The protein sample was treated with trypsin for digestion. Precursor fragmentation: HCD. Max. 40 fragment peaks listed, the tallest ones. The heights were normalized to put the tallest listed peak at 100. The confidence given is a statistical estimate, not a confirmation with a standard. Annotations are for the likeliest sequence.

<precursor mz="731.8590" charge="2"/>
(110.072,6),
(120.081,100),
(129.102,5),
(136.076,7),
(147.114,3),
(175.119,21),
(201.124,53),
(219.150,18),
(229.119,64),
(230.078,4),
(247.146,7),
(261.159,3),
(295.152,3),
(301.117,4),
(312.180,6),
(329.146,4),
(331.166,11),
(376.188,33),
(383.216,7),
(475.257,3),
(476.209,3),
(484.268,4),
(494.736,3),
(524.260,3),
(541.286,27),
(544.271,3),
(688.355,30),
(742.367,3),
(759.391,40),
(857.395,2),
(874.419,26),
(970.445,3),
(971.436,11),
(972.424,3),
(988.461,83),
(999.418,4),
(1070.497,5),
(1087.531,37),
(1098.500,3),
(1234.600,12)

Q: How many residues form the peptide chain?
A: 13 residues in total.

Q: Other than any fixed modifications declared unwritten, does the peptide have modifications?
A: The answer is no.

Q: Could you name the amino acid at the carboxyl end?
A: That is arginine (R).

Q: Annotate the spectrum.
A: y1 +R at 175.119, y2 +H at 312.180, y3 +A at 383.216, y4 +T at 484.268, y5 +G at 541.286, y6 +F at 688.355, y7 +A at 759.391, y8 +D at 874.419, y9 +N at 988.461, y9++ at 494.736, y10 +V at 1087.531, y10++ at 544.271, y11 +F at 1234.600, b2 +DL at 229.119, b3 +F at 376.188, b4 +V at 475.257, y2-NH3 at 295.152, y5-NH3 at 524.260, y7-NH3 at 742.367, y8-NH3 at 857.395, y9-H2O at 970.445, y9-NH3 at 971.436, y10-NH3 at 1070.497, a2 at 201.124, internal-FV-CO at 219.150, internal-ND at 230.078, internal-FV at 247.146, internal-LF at 261.159, internal-NDA at 301.117, internal-VND at 329.146, Imm-H at 110.072, Imm-F at 120.081

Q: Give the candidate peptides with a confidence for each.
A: DLFVNDAFGTAHR
Reliability: firm